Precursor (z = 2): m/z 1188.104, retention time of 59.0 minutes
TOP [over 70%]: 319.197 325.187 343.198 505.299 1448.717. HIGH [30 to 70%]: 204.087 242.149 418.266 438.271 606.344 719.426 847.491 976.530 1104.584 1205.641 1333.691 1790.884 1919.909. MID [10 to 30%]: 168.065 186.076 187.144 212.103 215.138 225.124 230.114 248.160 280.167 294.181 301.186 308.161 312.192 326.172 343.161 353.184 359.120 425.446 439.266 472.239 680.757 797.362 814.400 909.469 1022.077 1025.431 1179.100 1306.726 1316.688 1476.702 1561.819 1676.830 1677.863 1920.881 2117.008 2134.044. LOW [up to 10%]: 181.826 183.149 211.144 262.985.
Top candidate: IQTIENDLDQTQEQLTSVATK 0.99
Mods: none | Molecular formula: C99H167N27O40 | Intensity explained: 82% | Source protein: Tropomyosin isoform X4 (LOC103506877, A0A3Q0IN50) | Position in protein: 50-70 | Neutral mass: 2374.193 Da | Order not fixed by the main ion series: I1-Q2, T20-K21
Assigned peaks: 187.144 is internal TI-CO, 212.103 is internal QT-H2O, 215.138 is internal TI, 225.124 is b2-NH3, 230.114 is internal QT, 242.149 is b2, 248.160 is y2, 301.186 is y3-H2O, 319.197 is y3, 325.187 is b3-H2O, 326.172 is b3-NH3, 343.161 is internal NDL, 343.198 is b3, 359.120 is internal END, 418.266 is y4, 438.271 is b4-H2O, 472.239 is internal QTIE, 505.299 is y5, 606.344 is y6, 719.426 is y7, 797.362 is b7-NH3, 814.400 is b7, 847.491 is y8, 909.469 is b8-H2O, 976.530 is y9, 1104.584 is y10, 1179.100 is parent-H2O 2+, 1205.641 is y11, 1316.688 is y12-NH3, 1333.691 is y12, 1448.717 is y13, 1561.819 is y14, 1676.830 is y15, 1790.884 is y16, 1919.909 is y17, 2117.008 is y19-NH3, 2134.044 is y19

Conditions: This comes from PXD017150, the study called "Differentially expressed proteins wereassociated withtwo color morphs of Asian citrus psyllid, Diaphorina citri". Organism: Diaphorina citri. The peptides result from digestion with trypsin. Measurements were performed with Q Exactive as the instrument.